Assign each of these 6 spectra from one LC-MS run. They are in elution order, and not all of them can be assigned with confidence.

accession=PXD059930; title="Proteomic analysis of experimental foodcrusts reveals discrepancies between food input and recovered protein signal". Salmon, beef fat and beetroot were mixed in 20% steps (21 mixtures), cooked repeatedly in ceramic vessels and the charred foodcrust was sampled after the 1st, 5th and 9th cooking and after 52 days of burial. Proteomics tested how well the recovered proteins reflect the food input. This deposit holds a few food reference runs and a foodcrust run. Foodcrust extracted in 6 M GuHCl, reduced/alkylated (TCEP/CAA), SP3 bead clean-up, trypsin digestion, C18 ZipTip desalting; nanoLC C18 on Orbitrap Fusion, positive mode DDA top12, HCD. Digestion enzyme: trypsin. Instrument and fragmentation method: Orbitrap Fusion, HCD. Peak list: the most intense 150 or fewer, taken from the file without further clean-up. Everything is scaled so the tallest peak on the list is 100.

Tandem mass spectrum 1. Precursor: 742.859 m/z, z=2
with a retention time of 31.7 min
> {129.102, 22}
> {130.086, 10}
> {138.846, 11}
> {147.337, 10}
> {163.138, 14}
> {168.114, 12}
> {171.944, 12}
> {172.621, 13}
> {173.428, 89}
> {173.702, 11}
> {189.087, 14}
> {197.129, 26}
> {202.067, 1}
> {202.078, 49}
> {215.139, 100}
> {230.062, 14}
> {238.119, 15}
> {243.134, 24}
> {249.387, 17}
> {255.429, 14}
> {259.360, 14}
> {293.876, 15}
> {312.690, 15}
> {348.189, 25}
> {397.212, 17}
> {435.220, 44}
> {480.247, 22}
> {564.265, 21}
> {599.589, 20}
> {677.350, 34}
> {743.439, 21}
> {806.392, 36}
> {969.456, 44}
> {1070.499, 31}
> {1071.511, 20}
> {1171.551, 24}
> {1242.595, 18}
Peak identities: 348.189 [y3] | 435.220 [y4] | 564.265 [y5] | 677.350 [y6] | 806.392 [y7] | 969.456 [y8] | 1070.499 [y9] | 1171.551 [y10] | 1242.595 [y11] | 243.134 [b2] | 129.102 [y1-H2O] | 130.086 [y1-NH3] | 397.212 [b4-H2O] | 215.139 [a2] | 1071.511 [y9+i]
Proposed peptide: ELATTYELESNSK
Reliability: 99%
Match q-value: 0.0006
Measured neutral mass: 1483.703 Da

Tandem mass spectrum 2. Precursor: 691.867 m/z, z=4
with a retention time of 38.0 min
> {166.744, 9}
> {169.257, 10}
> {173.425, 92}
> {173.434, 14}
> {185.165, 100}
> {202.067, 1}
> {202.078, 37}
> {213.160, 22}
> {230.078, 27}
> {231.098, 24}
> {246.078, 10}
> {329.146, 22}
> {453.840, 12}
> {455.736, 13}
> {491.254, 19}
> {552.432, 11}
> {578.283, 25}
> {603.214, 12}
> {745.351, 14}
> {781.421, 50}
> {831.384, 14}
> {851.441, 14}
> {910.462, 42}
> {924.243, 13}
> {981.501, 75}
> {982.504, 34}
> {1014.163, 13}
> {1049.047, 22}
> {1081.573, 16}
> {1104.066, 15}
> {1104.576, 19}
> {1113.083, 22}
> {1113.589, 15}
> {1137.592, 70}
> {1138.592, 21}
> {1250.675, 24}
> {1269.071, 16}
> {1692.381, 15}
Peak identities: 781.421 [y7] | 910.462 [y8] | 455.736 [y8²⁺] | 981.501 [y9] | 491.254 [y9²⁺] | 1137.592 [y11] | 1250.675 [y12] | 851.441 [y23³⁺] | 213.160 [b2] | 1104.066 [y20-NH3²⁺] | 185.165 [a2] | 230.078 [int ND] | 329.146 [int VND] | 982.504 [y9+i] | 1104.576 [y20-NH3²⁺+i] | 1138.592 [y11+i]
Proposed peptide: LVNDVQSMRPNIFLGVAEGSAQYKK
Reliability: 90%
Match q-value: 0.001
Measured neutral mass: 2763.439 Da

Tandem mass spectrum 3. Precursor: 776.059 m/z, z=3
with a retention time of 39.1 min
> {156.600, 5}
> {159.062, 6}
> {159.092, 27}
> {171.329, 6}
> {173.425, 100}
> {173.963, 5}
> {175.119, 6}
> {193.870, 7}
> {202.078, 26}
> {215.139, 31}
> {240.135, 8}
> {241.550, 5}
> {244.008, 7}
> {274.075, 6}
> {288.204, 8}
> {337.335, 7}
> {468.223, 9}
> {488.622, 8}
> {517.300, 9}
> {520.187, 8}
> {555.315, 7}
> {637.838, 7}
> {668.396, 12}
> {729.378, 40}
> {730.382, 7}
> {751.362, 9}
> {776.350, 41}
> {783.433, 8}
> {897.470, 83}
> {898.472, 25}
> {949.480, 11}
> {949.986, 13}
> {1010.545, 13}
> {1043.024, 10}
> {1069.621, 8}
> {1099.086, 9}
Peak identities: 517.300 [y4] | 729.378 [y6] | 897.470 [y8] | 1010.545 [y9] | 949.480 [y17²⁺] | 1099.086 [y19²⁺] | 468.223 [b4-H2O] | 215.139 [a2] | 520.187 [int WGM[+15.9949]E] | 555.315 [int PSLEK] | 668.396 [int PSLEKI] | 159.092 [W immonium] | 730.382 [y6+i] | 898.472 [y8+i] | 949.986 [y17²⁺+i]
Proposed peptide: EIWGM[+15.9949]EPSLEKIPAPDEQLK
Reliability: 90%
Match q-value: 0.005
Measured neutral mass: 2325.155 Da

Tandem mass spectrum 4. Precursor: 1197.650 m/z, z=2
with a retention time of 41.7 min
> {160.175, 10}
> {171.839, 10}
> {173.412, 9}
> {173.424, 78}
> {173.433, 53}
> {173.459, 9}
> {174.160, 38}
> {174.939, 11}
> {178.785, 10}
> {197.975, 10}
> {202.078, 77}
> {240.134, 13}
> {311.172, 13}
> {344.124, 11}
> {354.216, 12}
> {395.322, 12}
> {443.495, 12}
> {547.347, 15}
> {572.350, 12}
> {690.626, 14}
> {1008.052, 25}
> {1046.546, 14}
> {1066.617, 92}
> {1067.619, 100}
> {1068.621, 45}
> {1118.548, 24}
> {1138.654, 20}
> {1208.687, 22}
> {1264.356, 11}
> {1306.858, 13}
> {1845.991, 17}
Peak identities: 547.347 [y5] | 1066.617 [y10] | 1208.687 [y12] | 311.172 [b4] | 1067.619 [y10+i] | 1068.621 [y10+2i]
Proposed peptide: AAAPAPAPEPDVVAAPPPLDLSTVK
Reliability: 60%
Lower-ranked matches: another sequence or form (40%)
Measured neutral mass: 2393.285 Da

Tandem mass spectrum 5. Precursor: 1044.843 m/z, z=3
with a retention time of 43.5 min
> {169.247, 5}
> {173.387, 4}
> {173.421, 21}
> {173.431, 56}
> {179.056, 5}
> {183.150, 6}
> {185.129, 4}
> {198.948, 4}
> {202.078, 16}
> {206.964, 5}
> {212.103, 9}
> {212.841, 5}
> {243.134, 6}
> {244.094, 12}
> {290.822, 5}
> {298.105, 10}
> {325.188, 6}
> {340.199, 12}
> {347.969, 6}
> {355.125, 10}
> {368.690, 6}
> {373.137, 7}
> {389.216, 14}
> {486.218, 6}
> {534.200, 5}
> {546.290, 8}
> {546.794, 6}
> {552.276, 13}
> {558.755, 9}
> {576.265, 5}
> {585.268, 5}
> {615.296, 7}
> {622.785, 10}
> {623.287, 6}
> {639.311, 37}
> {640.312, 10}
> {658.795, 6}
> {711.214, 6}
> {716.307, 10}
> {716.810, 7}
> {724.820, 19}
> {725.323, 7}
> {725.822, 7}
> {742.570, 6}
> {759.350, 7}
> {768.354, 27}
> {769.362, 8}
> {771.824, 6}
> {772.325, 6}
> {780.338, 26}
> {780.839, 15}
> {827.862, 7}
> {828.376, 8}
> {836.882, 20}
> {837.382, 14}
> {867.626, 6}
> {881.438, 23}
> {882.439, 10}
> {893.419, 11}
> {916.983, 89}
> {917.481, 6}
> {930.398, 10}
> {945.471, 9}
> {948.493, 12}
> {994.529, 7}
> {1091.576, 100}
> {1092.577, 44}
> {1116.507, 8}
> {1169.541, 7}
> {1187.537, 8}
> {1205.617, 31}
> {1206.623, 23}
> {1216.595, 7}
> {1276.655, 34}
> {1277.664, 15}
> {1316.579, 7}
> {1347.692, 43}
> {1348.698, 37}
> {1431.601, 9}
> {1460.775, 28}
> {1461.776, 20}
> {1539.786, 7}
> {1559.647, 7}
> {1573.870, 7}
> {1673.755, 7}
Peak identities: 389.216 [y4] | 552.276 [y5] | 639.311 [y6] | 768.354 [y7] | 881.438 [y8] | 994.529 [y9] | 1091.576 [y10] | 546.290 [y10²⁺] | 1205.617 [y11] | 1276.655 [y12] | 1347.692 [y13] | 1460.775 [y14] | 1573.870 [y15] | 930.398 [b8] | 1187.537 [b11] | 1316.579 [b12] | 658.795 [b12²⁺] | 1431.601 [b13] | 716.307 [b13²⁺] | 780.338 [b14²⁺] | 836.882 [b15²⁺] | 893.419 [b16²⁺] | 298.105 [b3-H2O] | 585.268 [b11-H2O²⁺] | 771.824 [b14-NH3²⁺] | 185.129 [int IA] | 212.103 [int PN] | 243.134 [int LE] | 244.094 [int DQ] | 325.188 [int NPL] | 340.199 [int PNK] | 355.125 [int EDQ-H2O] | 373.137 [int EDQ] | 486.218 [int LEDQ] | 615.296 [int PNKM[+15.9949]Q] | 546.794 [y10²⁺+i] | 640.312 [y6+i] | 716.810 [b13²⁺+i] | 769.362 [y7+i] | 772.325 [b14-NH3²⁺+i] | 780.839 [b14²⁺+i] | 837.382 [b15²⁺+i] | 882.439 [y8+i] | 1092.577 [y10+i] | 1206.623 [y11+i] | 1277.664 [y12+i] | 1348.698 [y13+i] | 1461.776 [y14+i]
Proposed peptide: EADPNKM[+15.9949]QGSLEDQIIAANPLLESYGNAK
Reliability: 99%
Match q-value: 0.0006
Measured neutral mass: 3131.507 Da

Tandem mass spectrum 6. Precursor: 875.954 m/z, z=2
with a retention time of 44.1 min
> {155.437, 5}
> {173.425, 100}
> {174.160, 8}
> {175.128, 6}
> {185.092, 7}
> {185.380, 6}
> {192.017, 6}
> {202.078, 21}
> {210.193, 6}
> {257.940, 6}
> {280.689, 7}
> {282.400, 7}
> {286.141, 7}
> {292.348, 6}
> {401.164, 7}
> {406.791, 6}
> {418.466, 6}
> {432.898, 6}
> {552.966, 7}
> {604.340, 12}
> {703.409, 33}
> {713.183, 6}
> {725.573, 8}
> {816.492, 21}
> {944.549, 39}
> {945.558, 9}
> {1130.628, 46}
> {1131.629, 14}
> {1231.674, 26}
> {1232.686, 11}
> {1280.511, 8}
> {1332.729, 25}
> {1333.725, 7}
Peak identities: 604.340 [y6] | 703.409 [y7] | 816.492 [y8] | 944.549 [y9] | 1130.628 [y10] | 1231.674 [y11] | 1332.729 [y12] | 401.164 [b4-H2O] | 945.558 [y9+i] | 1131.629 [y10+i] | 1232.686 [y11+i] | 1333.725 [y12+i]
Proposed peptide: DTTTTTWQIVSATVAR
Reliability: 90%
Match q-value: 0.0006
Measured neutral mass: 1749.893 Da